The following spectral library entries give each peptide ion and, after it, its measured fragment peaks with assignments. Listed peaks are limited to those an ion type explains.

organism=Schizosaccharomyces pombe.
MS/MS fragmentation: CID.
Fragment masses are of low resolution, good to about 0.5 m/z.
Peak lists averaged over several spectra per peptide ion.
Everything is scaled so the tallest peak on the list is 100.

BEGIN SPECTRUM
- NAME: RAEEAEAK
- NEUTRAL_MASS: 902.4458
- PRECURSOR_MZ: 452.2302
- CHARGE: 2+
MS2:
757.30; 20 (b7),
687.40; 25 (b6+i),
686.30; 100 (b6),
669.40; 3 (b6-NH3),
558.30; 2 (b5+i),
557.30; 10 (b5),
487.30; 2 (b4+i),
486.20; 12 (b4),
418.20; 6 (y4),
357.30; 4 (b3),
218.10; 30 (y2),
147.20; 3 (y1)
END SPECTRUM
Certainty: confident, 99%